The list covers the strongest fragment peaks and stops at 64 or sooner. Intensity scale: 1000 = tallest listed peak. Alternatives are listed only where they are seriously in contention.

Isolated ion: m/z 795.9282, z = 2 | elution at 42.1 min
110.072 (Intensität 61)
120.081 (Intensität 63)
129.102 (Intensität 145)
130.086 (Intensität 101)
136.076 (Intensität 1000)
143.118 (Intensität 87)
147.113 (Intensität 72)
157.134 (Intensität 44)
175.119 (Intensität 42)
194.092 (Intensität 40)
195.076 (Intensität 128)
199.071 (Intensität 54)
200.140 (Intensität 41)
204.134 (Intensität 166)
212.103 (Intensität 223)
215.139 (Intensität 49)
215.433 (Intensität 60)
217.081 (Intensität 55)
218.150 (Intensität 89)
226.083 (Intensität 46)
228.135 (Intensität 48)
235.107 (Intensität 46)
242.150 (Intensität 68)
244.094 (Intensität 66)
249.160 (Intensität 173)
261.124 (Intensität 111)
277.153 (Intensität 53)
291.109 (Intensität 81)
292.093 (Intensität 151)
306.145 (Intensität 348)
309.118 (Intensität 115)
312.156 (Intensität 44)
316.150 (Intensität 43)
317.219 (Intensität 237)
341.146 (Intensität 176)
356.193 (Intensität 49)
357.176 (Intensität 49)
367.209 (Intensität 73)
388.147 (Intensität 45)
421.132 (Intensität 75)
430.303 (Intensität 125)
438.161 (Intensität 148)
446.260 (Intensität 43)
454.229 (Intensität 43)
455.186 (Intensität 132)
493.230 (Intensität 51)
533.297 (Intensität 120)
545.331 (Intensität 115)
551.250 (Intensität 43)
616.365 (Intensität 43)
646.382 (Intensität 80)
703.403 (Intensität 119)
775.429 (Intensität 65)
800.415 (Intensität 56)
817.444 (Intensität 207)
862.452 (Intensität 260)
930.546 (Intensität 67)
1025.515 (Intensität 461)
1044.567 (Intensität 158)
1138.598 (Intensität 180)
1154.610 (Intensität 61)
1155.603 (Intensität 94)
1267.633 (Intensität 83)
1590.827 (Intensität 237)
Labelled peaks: none
Sequence: none found
Precursor neutral mass: 1589.842 Da

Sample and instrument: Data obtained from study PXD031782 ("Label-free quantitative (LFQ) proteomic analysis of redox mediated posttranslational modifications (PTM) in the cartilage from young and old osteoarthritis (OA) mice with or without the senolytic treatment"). Organism: Mus musculus. The proteins were cleaved with trypsin. The mass spectrometer was Q Exactive HF.